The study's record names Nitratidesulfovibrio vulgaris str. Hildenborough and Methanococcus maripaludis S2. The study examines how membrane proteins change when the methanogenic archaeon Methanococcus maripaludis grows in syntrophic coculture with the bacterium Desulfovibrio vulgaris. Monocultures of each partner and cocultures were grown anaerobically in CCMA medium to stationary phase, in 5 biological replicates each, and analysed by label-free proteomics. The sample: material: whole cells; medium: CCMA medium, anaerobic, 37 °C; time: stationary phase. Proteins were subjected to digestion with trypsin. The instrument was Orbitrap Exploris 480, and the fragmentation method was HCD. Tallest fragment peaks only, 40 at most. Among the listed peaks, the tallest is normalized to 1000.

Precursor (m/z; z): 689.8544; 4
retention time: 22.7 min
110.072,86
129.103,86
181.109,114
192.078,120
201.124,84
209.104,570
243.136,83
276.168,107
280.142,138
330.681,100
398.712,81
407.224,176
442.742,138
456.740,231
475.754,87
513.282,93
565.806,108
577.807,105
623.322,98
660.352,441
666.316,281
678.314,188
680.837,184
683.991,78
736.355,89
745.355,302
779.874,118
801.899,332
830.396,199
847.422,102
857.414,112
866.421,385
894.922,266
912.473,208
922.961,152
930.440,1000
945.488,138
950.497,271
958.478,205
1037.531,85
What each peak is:
660.352	y5+
330.681	y5++
945.488	y8+
565.806	y10++
623.322	y11++
680.837	y12++
745.355	y13++
801.899	y14++
866.421	y15++
922.961	y16++
958.478	y17++
912.473	b9+
456.740	b9++
513.282	b10++
577.807	b11++
736.355	y13-H2O++
857.414	y15-H2O++
243.136	int IE
110.072	imm. H
Peptide: AFHKGNSVAIEIEDDGKGIDPEKMR, probability 0.90
Molecular formula: C118H190N34O40S | Mass error: +10.4 ppm | Intensity explained: 45% | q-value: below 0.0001 | Taxon: Nitratidesulfovibrio vulgaris | Observed mass: 2755.388 Da | Residues whose order the peaks leave open: A1-V8, G16-K17, G18-D20, P21-R25